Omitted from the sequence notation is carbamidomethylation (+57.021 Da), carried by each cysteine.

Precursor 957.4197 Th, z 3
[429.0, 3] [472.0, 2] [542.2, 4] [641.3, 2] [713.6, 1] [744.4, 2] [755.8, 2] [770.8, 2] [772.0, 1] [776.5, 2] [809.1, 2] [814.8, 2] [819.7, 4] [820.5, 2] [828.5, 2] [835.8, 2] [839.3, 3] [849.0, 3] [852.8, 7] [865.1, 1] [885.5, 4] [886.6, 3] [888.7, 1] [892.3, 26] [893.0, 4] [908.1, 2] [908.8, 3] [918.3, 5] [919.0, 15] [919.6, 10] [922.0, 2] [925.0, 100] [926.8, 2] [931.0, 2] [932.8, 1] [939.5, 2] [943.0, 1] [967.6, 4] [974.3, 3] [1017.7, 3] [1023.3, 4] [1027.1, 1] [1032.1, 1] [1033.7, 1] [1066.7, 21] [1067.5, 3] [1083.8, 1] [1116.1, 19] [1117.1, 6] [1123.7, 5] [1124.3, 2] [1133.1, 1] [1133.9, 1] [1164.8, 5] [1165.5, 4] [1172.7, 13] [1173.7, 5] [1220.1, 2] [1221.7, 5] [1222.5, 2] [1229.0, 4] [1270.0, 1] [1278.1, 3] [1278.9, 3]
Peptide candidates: {"DTVIIVS(+79.97)EPS(+79.97)EDEESHDLPSVTRR": "high, 95%"}
Modifications: phosphorylation on S7 and phosphorylation on S10
Formula: C113H186N32O51P2
Monoisotopic mass: 2869.2420 Da
Bond coverage: 6 of 23
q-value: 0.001
Protein match: SWI/SNF-related matrix-associated actin-dependent regulator of chromatin subfamily A containing DEAD/H box 1 (Smarcad1, Q04692)
Protein positions: 118-141
Taxon: Mus musculus
Neutral mass: 2869.237 Da
Order not fixed by the main ion series: D1-V3, S7-E8, S10-E11, D12-R24
Identified fragments: [(542.2, "b5"), (641.3, "b6"), (770.8, "y13++"), (919.0, "y15++"), (925.0, "parent-H3PO4+++"), (967.6, "y16++"), (1066.7, "y18-H3PO4++"), (1172.7, "y20-H3PO4++"), (1229.0, "y21-H3PO4++"), (1278.1, "y21++")]

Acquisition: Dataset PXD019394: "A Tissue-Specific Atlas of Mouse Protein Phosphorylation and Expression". Organism: Mus musculus. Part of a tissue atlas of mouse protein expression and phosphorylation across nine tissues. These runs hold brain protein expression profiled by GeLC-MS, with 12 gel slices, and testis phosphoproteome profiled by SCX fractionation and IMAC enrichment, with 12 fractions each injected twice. Tissue protein extracts separated by SDS-PAGE (65 µg), gel slices digested in-gel with trypsin; phosphopeptides enriched by SCX fractionation and IMAC; LC-MS/MS on LTQ-Velos-Orbitrap. Recorded for this sample: run type: fraction series; material: testis; extract: phosphopeptides, SCX-IMAC enrichment; fraction: 8. The proteins were cleaved with trypsin. How were the ions fragmented? By CID. Expect fragment mass errors of up to 0.5 m/z.